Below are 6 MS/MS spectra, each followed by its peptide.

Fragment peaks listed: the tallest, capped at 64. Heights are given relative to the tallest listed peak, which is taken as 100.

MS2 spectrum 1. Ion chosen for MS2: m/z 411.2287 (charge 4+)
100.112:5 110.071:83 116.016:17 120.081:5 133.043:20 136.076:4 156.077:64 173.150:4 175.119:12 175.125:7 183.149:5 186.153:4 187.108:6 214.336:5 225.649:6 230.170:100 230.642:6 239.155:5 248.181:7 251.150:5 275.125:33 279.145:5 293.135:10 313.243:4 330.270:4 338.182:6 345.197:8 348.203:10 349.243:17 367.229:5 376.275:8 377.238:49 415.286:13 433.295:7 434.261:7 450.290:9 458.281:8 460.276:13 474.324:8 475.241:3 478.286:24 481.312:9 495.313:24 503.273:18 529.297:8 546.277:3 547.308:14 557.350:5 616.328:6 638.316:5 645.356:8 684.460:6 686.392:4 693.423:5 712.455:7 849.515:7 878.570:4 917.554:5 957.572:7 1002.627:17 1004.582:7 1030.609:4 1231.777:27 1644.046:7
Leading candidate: (+229.16)-FTC(+57.02)SGK(+229.16)PIHH
Conf.: high, 99%
Other possibilities: n/a
Molecular formula: C68[13C]8H118N18[15N]2O18S
Theoretical neutral mass: 1640.8863 Da
Cleavages seen: 8 of 9
Identified fragments:
  110.071 imm(H)
  120.081 imm(F)
  133.043 imm(C(cam))
  136.076 y3³⁺
  156.077 y1
  230.170 cleaved tag
  275.125 y2-H2O
  293.135 y2
  348.203 internal PIH
  349.243 a1
  377.238 b1
  450.290 a2
  460.276 b2-H2O
  478.286 b2
  503.273 y4
  638.316 b3
  917.554 y6
  1004.582 y7

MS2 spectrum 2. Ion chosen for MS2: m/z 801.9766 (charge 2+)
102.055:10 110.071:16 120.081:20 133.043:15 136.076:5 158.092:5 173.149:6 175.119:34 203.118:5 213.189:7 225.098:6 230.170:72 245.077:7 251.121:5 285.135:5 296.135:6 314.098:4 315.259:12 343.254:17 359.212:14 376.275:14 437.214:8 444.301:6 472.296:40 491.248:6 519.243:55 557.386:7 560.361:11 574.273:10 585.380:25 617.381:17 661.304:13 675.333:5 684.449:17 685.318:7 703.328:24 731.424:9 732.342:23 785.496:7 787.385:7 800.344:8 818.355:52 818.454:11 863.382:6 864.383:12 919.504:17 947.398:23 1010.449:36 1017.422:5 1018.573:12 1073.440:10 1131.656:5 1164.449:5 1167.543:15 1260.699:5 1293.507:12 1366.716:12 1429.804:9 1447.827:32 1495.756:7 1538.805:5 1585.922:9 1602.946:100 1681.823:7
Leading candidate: (+229.16)-LEIVTSNGPSK(+229.16)
Conf.: high, 99%
Other possibilities: n/a
Molecular formula: C65[13C]8H125N15[15N]2O22
Theoretical neutral mass: 1601.9394 Da
Cleavages seen: 9 of 10
Identified fragments:
  102.055 imm(E)
  230.170 cleaved tag
  315.259 a1
  343.254 b1
  376.275 y1
  444.301 a2
  472.296 b2
  557.386 a3
  560.361 y3
  585.380 b3
  617.381 y4
  684.449 b4
  731.424 y5
  785.496 b5
  818.454 y6
  919.504 y7
  1018.573 y8
  1131.656 y9
  1260.699 y10
  1602.946 prec

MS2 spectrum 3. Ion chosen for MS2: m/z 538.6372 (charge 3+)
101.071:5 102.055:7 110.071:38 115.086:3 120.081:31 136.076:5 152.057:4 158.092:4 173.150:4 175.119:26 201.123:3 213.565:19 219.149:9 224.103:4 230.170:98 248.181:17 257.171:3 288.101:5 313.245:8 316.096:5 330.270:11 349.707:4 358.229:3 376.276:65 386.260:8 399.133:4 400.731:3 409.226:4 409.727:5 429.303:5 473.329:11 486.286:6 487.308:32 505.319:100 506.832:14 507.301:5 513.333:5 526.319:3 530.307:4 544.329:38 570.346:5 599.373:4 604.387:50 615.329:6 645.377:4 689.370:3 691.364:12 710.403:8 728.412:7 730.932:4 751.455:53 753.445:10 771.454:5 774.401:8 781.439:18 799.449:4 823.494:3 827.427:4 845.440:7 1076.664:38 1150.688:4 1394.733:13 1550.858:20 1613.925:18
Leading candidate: K(+229.16)EGM(+15.99)TAFVEK(+229.16)
Conf.: fairly high, 95%
Other possibilities: n/a
Molecular formula: C66[13C]8H122N14[15N]2O21S
Theoretical neutral mass: 1612.8900 Da
Cleavages seen: 7 of 9
Identified fragments:
  102.055 imm(E)
  120.081 imm(F)
  230.170 cleaved tag
  330.270 a1
  376.276 y1
  487.308 b2
  505.319 y2
  526.319 b3-H2O
  544.329 b3
  604.387 y3
  691.364 b4
  728.412 b5-CH4SO
  751.455 y4
  774.401 b5-H2O
  799.449 b6-CH4SO
  845.440 b6-H2O

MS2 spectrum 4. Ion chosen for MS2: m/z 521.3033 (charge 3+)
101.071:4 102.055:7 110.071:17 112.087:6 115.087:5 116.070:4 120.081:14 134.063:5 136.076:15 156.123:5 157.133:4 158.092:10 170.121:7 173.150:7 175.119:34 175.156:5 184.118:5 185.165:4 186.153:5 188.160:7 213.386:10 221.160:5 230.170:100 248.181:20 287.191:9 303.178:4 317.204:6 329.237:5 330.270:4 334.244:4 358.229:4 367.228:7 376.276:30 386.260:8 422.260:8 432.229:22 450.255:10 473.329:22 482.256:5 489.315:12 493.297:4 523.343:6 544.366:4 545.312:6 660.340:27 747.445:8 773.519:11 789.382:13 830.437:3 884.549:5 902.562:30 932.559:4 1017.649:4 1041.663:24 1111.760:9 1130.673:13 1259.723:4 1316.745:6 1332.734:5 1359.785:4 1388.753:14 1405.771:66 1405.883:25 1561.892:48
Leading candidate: (+229.16)-SDLDELK(+229.16)GAR
Conf.: high, 99%
Other possibilities: n/a
Molecular formula: C61[13C]8H118N16[15N]2O22
Theoretical neutral mass: 1560.8877 Da
Cleavages seen: 8 of 9
Identified fragments:
  102.055 imm(E)
  112.087 imm(R-NH3)
  158.092 y1-NH3
  175.119 y1
  230.170 cleaved tag
  303.178 y3
  317.204 b1
  432.229 b2
  545.312 b3
  660.340 b4
  773.519 y5
  789.382 b5
  884.549 y6-H2O
  902.562 y6
  1130.673 y8
  1259.723 b7
  1316.745 b8
  1561.892 prec

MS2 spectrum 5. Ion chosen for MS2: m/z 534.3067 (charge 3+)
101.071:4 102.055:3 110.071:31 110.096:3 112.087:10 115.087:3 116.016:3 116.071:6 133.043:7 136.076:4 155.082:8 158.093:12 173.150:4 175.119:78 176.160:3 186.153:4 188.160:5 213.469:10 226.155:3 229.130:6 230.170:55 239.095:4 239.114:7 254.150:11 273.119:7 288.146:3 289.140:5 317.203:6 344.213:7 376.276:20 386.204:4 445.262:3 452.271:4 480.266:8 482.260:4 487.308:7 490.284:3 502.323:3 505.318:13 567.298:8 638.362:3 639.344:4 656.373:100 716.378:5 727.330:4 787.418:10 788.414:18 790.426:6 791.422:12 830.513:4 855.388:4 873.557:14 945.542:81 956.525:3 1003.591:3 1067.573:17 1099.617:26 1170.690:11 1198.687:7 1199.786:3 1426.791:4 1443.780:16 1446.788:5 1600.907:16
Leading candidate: (+229.16)-NQ(+0.98)K(+229.16)DPGVLDR
Conf.: fairly high, 85%
Other possibilities: (+229.16)-N(+0.98)QK(+229.16)DPGVLDR, very low, 15%
These differ only in where the modification sits.
Molecular formula: C63[13C]8H119N17[15N]2O22
Theoretical neutral mass: 1599.8986 Da
Cleavages seen: 6 of 9
Identified fragments, assuming the first:
  112.087 imm(R-NH3)
  155.082 internal PG
  158.093 y1-NH3
  175.119 y1
  230.170 cleaved tag
  254.150 internal PGV
  273.119 y2-NH3
  344.213 b1
  386.204 y7²⁺
  445.262 a2
  482.260 internal PGVLD
  487.308 internal Q(+0.98)K(+229.16)
  638.362 y6-H2O
  639.344 y6-NH3
  656.373 y6
  830.513 b3
  945.542 b4
  1099.617 b6
  1170.690 a7
  1198.687 b7
  1426.791 b9
  1600.907 prec

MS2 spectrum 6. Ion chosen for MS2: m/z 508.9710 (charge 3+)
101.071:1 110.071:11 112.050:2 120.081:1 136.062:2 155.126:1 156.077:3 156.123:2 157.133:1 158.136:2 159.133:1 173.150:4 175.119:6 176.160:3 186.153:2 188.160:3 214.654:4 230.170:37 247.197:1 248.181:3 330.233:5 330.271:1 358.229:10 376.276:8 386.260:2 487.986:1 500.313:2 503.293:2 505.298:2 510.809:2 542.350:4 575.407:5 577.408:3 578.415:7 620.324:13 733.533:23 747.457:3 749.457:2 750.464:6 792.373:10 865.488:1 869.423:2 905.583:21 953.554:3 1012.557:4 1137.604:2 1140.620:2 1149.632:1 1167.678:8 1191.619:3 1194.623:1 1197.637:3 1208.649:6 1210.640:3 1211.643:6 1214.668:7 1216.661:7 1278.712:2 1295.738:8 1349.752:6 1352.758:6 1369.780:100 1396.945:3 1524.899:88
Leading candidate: (+229.16)-QFDGDK(+229.16)K(+229.16)
Conf.: fairly high, 95%
Other possibilities: n/a
Molecular formula: C60[13C]12H116N13[15N]3O19
Theoretical neutral mass: 1523.8916 Da
Cleavages seen: 5 of 6
Identified fragments:
  101.071 imm(Q)
  120.081 imm(F)
  230.170 cleaved tag
  330.233 a1
  358.229 b1
  376.276 y1
  503.293 prec-NH3³⁺
  505.298 b2
  510.809 y5²⁺
  620.324 b3
  733.533 y2
  792.373 b5
  905.583 y4
  1149.632 b6
  1167.678 y6
  1524.899 prec

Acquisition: The sample originates from Homo sapiens. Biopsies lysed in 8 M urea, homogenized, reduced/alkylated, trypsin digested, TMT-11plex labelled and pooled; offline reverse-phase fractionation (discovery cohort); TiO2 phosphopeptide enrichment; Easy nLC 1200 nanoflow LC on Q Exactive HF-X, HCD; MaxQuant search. enzyme=trypsin. MS/MS acquired on Q Exactive HF-X. Fragment peaks have been charge-reduced to 1+ wherever their charge could be determined.